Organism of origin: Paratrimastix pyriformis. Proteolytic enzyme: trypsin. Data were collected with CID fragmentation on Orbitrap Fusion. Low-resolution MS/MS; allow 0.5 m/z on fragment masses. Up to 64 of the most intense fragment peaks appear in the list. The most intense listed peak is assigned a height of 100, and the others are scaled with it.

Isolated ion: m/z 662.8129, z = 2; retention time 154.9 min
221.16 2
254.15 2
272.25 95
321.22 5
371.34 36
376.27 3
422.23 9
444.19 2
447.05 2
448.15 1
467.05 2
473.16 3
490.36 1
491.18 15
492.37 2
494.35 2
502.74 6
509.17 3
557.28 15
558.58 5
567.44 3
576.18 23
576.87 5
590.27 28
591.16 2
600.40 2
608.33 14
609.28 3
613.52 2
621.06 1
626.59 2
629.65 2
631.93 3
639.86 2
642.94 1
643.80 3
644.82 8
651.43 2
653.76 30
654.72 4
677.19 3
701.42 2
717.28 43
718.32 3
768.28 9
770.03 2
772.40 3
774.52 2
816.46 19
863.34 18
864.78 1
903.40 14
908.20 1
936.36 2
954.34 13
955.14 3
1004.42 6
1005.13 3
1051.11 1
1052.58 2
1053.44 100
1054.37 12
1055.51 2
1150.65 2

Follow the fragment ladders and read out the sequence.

The precursor m/z of 662.8129 at charge 2+ translates to a neutral mass of 1323.611 Da.

In the y series, reading runs from the C-terminus and begins at water plus a proton (19.018):
y2 272.25: +253.23 = a gap consistent with P + R
y3 371.34: +99.09 = V
y4 557.28: +185.94 = W
y5 717.28: +160.00 = C(+57.02)
y6 816.46: +99.18 = V
y7 903.40: +86.94 = S
y8 1004.42: +101.02 = T
MH+ minus the last y ion: 320.20 = a mass that would fit C(+57.02) + C(+57.02)

b ladder from the N-terminus, baseline proton = 1.007:
b2 321.22: +320.21 = a mass that would fit C(+57.02) + C(+57.02)
b3 422.23: +101.01 = T
b4 509.17: +86.94 = S
b5 608.33: +99.16 = V
b6 768.28: +159.95 = C(+57.02)
b7 954.34: +186.06 = W
b8 1053.44: +99.10 = V
b9 1150.65: +97.21 = P
The whole peptide (MH+ - H2O) lies 155.96 above the last b ion, matching R

The steps fix <gap 320.21>TSVC(+57.02)WVPR, where a mass stands for residues that they leave open.

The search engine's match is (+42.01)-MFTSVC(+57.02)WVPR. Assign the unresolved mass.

(+42.01)-MF accounts for the 320.21 gap (calc. 320.119).
Peptide mass: 1323.610 Da (calculated).

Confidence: 0.99
Annotated peaks:
y2 272.25
y3 371.34
y4 557.28
y5 717.28
y6 816.46
y7 903.40
y8 1004.42
y8++ 502.74
y9++ 576.18
b2 321.22
b3 422.23
b4 509.17
b5 608.33
b6 768.28
b7 954.34
b8 1053.44
b9 1150.65
b4-H2O 491.18
b5-H2O 590.27
parent-H2O++ 653.76
b4-H2O isotope 492.37
b5-H2O isotope 591.16
b5 isotope 609.28
y5 isotope 718.32
b8 isotope 1054.37